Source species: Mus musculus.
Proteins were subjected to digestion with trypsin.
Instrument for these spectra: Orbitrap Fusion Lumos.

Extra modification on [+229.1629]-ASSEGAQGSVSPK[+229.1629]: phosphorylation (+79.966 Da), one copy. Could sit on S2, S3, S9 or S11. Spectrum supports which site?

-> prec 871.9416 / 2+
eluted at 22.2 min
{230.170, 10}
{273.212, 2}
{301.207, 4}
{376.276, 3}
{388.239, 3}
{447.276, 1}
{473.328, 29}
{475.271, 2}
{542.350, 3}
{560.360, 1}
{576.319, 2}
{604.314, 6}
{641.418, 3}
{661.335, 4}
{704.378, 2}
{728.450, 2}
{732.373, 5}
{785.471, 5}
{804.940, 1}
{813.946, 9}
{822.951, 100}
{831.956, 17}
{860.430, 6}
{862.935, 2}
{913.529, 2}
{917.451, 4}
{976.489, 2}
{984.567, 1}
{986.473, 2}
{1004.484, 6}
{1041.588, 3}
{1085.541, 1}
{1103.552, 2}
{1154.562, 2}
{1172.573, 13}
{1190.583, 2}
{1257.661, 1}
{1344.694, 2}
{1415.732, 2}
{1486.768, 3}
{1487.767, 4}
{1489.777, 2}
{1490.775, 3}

Evidence: b_9 at 1004.484 and b_10 at 1103.552. Fits S11. Does not fit S9. The ions b_4 at 604.314, b_7 at 860.430 and b_9 at 1004.484 fit S11 and not S3. When tested against b_4 at 604.314, b_7 at 860.430 and b_9 at 1004.484, the placement at S11 holds and the placement at S2 does not. With the modification at S11, the peptide reads [+229.1629]-ASSEGAQGSVS[+79.9663]PK[+229.1629].

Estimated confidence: 0.99
Fragment annotation:
| m/z | ion |
|---|---|
| 376.276 | y_1 |
| 473.328 | y_2 |
| 301.207 | b_1 |
| 388.239 | b_2 |
| 475.271 | b_3 |
| 604.314 | b_4 |
| 661.335 | b_5 |
| 732.373 | b_6 |
| 860.430 | b_7 |
| 917.451 | b_8 |
| 1004.484 | b_9 |
| 1103.552 | b_10 |
| 542.350 | y_3-H3PO4 |
| 641.418 | y_4-H3PO4 |
| 728.450 | y_5-H3PO4 |
| 785.471 | y_6-H3PO4 |
| 913.529 | y_7-H3PO4 |
| 984.567 | y_8-H3PO4 |
| 1041.588 | y_9-H3PO4 |
| 1257.661 | y_11-H3PO4 |
| 1344.694 | y_12-H3PO4 |
| 986.473 | b_9-H2O |
| 1085.541 | b_10-H2O |
| 1172.573 | b_11-H3PO4 |
| 273.212 | a_1 |
| 447.276 | a_3 |
| 576.319 | a_4 |
| 704.378 | a_6 |
| 976.489 | a_9 |
| 822.951 | precursor-H3PO4++ |
| 862.935 | precursor-H2O++ |
| 230.170 | whole tag |